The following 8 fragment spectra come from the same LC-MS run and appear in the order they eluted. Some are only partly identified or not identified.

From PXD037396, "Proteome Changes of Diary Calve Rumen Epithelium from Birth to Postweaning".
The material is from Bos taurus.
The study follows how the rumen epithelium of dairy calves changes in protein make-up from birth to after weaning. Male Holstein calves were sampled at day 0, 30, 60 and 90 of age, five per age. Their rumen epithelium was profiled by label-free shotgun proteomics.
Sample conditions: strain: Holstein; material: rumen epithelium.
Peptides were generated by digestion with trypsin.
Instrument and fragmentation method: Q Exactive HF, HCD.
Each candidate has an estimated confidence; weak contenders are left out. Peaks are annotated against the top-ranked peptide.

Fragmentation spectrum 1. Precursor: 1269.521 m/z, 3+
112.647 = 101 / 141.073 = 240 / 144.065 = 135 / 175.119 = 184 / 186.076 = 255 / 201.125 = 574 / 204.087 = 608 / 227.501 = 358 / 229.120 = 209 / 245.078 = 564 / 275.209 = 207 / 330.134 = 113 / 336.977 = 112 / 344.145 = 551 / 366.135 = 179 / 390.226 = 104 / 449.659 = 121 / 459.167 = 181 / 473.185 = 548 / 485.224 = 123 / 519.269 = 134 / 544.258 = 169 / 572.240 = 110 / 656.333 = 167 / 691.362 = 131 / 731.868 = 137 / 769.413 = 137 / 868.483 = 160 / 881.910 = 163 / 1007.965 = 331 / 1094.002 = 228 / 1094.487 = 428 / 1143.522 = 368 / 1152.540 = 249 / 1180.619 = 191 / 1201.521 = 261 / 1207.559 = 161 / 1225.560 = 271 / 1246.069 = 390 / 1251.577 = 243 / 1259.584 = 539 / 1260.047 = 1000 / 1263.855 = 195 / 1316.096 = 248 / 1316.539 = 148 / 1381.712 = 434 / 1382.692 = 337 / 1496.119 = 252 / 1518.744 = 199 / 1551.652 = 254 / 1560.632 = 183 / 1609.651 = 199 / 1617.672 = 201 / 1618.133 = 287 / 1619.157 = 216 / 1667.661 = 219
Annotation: y2 (275.209), y4 (519.269), y5 (656.333), y6 (769.413), y7 (868.483), y12 (1381.712), y12 2+ (691.362), y13 (1518.744), y15 2+ (881.910), y17 2+ (1007.965), y19 2+ (1094.002), y20 2+ (1143.522), y28 2+ (1617.672), b2 (229.120), b3 (344.145), b4 (473.185), y27-NH3 2+ (1551.652), a2 (201.125), int(DEVD) (459.167)
Shortlist:
#1 DLDEVDEDEDDDDVGDHDEDHPGMEVVLHEDKK picked at isotope +1 - 90%
Chemical formula: C154H229N41O70S
Calculated mass: 3804.5341 Da
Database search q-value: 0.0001
Protein: 116 kDa U5 small nuclear ribonucleoprotein component (EFTUD2, A4FUD3)

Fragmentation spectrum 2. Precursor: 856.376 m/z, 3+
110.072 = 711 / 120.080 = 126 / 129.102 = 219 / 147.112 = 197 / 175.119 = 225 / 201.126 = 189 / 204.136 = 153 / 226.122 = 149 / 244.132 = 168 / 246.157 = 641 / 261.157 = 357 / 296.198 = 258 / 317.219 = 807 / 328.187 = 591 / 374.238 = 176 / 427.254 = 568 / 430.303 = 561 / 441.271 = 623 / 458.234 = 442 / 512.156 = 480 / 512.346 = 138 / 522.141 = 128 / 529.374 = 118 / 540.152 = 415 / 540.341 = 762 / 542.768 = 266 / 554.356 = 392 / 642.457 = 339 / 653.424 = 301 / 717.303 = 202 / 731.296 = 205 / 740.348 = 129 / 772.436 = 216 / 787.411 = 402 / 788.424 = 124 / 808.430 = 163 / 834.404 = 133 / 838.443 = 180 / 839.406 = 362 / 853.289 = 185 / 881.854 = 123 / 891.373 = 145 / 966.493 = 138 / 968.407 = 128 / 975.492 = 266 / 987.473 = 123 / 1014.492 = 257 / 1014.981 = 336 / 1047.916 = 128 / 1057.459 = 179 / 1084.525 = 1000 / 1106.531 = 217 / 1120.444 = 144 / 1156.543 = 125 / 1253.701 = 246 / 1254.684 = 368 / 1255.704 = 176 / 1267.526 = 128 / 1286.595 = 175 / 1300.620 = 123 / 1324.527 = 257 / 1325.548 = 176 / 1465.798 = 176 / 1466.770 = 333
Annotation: y1 (147.112), y2 (261.157), y3 (374.238), y7 (787.411), y9 (975.492), y10 (1106.531), y12 (1300.620), y19 2+ (1014.492), b5 (540.152), b8 (853.289), b11 (1120.444), b12 (1267.526), b13 (1324.527), b14 2+ (731.296), b20 2+ (1047.916), y1-H2O (129.102), y2-NH3 (244.132), b5-H2O (522.141), b17-H2O 2+ (881.854), a5 (512.156), immonium H (110.072), immonium F (120.080)
Shortlist:
#1 C[+39.9949]GDSHPESPLGFGHMSTPGC[+57.0215]VLNK - 70%

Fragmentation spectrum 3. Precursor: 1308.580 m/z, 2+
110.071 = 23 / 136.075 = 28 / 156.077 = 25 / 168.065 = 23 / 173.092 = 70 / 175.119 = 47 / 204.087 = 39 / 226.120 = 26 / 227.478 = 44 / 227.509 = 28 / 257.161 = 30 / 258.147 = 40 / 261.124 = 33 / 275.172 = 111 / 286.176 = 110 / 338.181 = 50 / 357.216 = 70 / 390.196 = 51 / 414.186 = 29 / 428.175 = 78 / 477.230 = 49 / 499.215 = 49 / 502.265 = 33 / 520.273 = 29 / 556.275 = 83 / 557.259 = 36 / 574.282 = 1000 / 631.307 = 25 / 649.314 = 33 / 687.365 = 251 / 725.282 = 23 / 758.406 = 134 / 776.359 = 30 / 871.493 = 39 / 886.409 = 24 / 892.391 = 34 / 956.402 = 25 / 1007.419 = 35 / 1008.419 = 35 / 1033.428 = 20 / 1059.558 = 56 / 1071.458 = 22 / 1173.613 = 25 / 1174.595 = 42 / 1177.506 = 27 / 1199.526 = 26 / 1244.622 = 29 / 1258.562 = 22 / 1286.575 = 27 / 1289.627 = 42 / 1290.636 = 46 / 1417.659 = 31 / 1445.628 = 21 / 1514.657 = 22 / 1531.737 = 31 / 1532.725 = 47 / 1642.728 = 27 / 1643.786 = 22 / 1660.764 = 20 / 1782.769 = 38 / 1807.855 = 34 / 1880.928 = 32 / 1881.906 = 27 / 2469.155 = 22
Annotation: y2 (275.172), y3 (390.196), y4 (477.230), y5 (574.282), y6 (687.365), y7 (758.406), y8 (871.493), y10 (1059.558), y11 (1174.595), y12 (1289.627), y13 (1417.659), y14 (1532.725), y15 (1660.764), y16 (1807.855), b2 (173.092), b3 (286.176), b4 (357.216), b5 (520.273), b6 (649.314), b8 (956.402), b10 (1199.526), y2-H2O (257.161), y2-NH3 (258.147), y5-H2O (556.275), y5-NH3 (557.259), y15-H2O (1642.728), b5-H2O (502.265), b6-H2O (631.307), int(PSDQ) (428.175), immonium Y (136.075), y12 isotope (1290.636)
Shortlist:
#1 TALAYEC[+57.0215]FQDQDN[+0.9840]STLALPSDQK - 90%
Chemical formula: C111H170N28O43S
Calculated mass: 2615.1697 Da
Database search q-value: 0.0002
Protein: Plakophilin-1 (PKP1, Q28161)

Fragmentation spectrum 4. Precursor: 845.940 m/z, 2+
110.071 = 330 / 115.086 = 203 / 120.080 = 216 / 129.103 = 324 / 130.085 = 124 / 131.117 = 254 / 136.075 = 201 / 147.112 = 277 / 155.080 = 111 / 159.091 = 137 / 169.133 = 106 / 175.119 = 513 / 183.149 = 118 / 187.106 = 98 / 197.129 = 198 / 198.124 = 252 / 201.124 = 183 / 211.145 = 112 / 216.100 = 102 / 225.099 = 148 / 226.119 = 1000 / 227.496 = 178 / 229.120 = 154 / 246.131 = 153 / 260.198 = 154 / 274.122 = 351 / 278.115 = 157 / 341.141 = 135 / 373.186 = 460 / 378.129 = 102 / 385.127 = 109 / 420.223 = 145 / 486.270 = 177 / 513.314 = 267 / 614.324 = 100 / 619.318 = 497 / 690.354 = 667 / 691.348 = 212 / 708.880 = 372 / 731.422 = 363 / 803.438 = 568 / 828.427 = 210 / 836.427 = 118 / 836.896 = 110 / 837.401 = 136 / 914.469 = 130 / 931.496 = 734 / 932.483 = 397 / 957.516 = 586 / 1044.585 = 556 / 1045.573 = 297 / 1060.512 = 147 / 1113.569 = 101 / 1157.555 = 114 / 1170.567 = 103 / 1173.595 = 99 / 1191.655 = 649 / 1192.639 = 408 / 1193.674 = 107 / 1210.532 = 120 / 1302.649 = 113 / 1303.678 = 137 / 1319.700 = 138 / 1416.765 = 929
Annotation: y1 (175.119), y6 (619.318), y7 (690.354), y8 (803.438), y9 (931.496), y10 (1044.585), y11 (1191.655), y12 (1319.700), y13 (1416.765), y13 2+ (708.880), b2 (274.122), y9-NH3 (914.469), a2 (246.131), parent-H2O 2+ (836.427), int(PQF) (373.186), int(PQFL) (486.270), immonium F (120.080)
Shortlist:
#1 LC[+57.0215]PQFLQLAGANTTR picked at isotope +1 - 99%
Chemical formula: C73H120N22O22S
Calculated mass: 1688.8668 Da
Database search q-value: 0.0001
Protein: STAM-binding protein (STAMBP, F6PXF3)

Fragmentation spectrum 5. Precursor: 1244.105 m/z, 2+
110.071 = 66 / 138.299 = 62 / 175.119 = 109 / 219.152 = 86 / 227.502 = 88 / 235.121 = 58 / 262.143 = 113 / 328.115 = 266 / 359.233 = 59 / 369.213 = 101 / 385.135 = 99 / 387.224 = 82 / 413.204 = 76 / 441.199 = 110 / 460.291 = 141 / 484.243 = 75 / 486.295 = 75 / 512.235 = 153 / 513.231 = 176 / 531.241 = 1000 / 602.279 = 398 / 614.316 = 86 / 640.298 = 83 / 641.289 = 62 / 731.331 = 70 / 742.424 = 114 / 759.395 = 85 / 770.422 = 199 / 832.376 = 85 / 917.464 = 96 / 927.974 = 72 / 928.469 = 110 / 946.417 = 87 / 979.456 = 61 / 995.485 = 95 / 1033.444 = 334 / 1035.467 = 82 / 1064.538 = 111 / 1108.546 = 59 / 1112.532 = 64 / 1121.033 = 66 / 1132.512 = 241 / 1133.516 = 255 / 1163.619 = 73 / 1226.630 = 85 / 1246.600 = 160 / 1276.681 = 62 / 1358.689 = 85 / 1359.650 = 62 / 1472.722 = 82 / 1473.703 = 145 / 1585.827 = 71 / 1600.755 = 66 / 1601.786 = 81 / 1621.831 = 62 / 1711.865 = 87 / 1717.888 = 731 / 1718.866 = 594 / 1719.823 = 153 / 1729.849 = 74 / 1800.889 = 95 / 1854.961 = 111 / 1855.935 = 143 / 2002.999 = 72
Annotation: y2 (262.143), y5 (531.241), y6 (602.279), y7 (731.331), y8 (832.376), y9 (946.417), y10 (1033.444), y11 (1132.512), y13 (1358.689), y14 (1473.703), y15 (1601.786), y16 (1729.849), y17 (1800.889), y21 2+ (1121.033), y5-H2O (513.231), y21-NH3 2+ (1112.532), a2 (219.152), int(PDD) (328.115), int(PGDD) (385.135), int(PDDL) (441.199), int(PDDLA) (512.235), int(PDDLAQ) (640.298), y11 isotope (1133.516)
Shortlist:
#1 VFPDDLAQQN[+0.9840]LIVSNTEAPGDDK - 90%
#2 VFPDDLAQQ[+0.9840]NLIVSNTEAPGDDK - 5%
Positional isomers that this scan does not fully resolve.
Chemical formula: C107H167N27O41
Calculated mass: 2486.1813 Da
Protein: Desmocollin-2 (DSC2, P33545)

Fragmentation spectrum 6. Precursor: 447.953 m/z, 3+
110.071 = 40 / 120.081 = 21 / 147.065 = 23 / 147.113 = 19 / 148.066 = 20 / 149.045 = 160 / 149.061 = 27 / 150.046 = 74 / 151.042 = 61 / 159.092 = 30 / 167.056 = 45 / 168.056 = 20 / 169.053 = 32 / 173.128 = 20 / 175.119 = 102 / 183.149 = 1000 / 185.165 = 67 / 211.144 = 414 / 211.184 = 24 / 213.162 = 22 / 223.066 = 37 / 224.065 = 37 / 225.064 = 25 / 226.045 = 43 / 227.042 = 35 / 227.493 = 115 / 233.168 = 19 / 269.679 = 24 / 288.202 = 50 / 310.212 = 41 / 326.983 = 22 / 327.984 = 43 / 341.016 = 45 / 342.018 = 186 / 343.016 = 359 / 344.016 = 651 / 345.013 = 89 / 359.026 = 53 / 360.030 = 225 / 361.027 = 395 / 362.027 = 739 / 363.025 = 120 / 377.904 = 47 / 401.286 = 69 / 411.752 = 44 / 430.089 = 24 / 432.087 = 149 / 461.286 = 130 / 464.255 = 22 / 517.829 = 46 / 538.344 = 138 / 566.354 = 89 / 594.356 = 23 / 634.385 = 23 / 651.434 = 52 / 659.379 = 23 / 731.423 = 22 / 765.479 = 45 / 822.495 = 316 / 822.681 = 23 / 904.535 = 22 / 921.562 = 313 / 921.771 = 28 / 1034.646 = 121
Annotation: y1 (175.119), y2 (288.202), y3 (401.286), y4 (538.344), y4 2+ (269.679), y5 (651.434), y6 (765.479), y7 (822.495), y7 2+ (411.752), y8 (921.562), y8 2+ (461.286), y9 (1034.646), y9 2+ (517.829), y10 2+ (566.354), y10 3+ (377.904), b2 (211.144), y8-NH3 (904.535), a2 (183.149), int(LV-CO) (185.165), int(LV) (213.162), int(PLV) (310.212), immonium H (110.071)
Shortlist:
#1 PLPLVGNLHLLR - 99%
Chemical formula: C63H108N18O14
Calculated mass: 1340.8292 Da
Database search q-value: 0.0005
Protein: Cytochrome P450 2W1 (CYP2W1, F1MXW1)

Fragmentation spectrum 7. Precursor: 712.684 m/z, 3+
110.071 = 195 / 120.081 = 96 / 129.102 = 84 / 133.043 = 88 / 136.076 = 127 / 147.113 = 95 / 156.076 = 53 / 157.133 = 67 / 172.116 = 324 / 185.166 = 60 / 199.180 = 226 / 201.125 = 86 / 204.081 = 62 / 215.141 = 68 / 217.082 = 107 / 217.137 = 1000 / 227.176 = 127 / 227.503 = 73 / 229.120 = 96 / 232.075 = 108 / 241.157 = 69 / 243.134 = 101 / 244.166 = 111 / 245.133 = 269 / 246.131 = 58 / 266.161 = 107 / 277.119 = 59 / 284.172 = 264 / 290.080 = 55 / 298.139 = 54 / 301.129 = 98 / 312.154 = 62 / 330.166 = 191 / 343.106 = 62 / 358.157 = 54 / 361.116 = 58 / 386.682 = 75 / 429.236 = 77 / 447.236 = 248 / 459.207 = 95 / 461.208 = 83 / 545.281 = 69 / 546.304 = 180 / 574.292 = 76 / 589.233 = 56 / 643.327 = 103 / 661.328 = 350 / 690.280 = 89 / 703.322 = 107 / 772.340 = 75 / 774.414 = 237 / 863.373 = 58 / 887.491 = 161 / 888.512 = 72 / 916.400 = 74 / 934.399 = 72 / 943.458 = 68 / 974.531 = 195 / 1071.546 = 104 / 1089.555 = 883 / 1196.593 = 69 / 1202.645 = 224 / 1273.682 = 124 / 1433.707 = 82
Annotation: y1 (147.113), y2 (284.172), y3 (447.236), y4 (546.304), y5 (661.328), y6 (774.414), y7 (887.491), y8 (974.531), y9 (1089.555), y9 2+ (545.281), y10 (1202.645), y11 (1273.682), y12 (1433.707), b2 (245.133), b4 (461.208), b5 (574.292), b7 (863.373), b8 (934.399), y1-H2O (129.102), y2-H2O (266.161), y5-H2O (643.327), y9-H2O (1071.546), b8-H2O (916.400), a2 (217.137), int(LI-CO) (199.180), int(SL) (201.125), int(C[+57.0215]A-CO) (204.081), int(TD) (217.082), int(LI) (227.176), int(DL) (229.120), int(C[+57.0215]A) (232.075), int(LE) (243.134), int(EC[+57.0215]) (290.080), int(YH) (301.129), int(LTD-H2O) (312.154), int(LTD) (330.166), int(EC[+57.0215]A-H2O) (343.106), int(EC[+57.0215]A) (361.116), int(IN[+0.9840]SL) (429.236), int(TDLE) (459.207), immonium H (110.071), immonium C(cam) (133.043), immonium Y (136.076)
Shortlist:
#1 MLTDLEC[+57.0215]AIN[+0.9840]SLIDVYHK - 99%
Chemical formula: C93H150N22O31S2
Calculated mass: 2135.0279 Da
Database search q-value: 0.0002

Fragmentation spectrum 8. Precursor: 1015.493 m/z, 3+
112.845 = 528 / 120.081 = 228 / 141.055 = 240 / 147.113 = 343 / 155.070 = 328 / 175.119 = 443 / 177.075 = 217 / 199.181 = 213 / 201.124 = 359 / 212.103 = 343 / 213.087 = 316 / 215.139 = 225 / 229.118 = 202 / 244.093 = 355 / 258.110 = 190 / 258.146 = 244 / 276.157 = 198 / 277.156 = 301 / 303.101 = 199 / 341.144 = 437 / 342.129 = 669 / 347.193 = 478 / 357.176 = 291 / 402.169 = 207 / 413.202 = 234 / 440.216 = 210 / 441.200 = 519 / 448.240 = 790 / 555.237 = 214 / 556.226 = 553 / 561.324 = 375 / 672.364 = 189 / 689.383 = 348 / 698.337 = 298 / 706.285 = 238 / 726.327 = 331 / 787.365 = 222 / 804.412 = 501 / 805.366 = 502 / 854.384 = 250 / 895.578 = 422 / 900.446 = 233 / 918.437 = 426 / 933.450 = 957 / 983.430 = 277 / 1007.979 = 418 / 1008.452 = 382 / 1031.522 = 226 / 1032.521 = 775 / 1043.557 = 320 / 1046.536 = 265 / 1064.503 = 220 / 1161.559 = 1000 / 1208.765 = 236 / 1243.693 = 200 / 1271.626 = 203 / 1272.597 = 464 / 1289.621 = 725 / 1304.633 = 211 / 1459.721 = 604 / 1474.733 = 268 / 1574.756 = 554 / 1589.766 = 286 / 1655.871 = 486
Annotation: no ion series assigned
Shortlist: no peptide assigned